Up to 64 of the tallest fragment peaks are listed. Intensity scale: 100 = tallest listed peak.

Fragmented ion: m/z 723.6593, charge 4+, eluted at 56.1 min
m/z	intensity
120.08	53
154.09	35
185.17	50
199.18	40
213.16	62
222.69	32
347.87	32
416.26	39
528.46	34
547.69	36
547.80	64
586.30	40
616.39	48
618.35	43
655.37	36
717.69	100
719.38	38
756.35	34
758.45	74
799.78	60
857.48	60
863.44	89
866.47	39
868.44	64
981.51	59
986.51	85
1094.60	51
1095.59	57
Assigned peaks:
mz,ion
416.26,y4
616.39,y6 +SL
758.45,y8 +AA
868.44,b8
981.51,b9 +L
1094.60,b10 +L
547.80,b10(2+)
120.08,immonium F
1095.59,b10 isotope
Peptide candidates:
1. RLEAEPGDLLLFVADQPAVVAASLGALR (low)

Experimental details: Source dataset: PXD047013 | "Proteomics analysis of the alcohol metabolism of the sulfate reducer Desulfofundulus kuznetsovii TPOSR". The biological source of the sample is Desulfofundulus sp. TPOSR. Conditions of this sample: strain: TPOSR (DSM 110707); genome: GCF_011393055.1; material: cells; treatment: lactate (20 mM) as electron donor; time: mid-exponential phase. The proteins underwent trypsin digestion. Fragmentation by HCD; spectra measured on Orbitrap Exploris 480.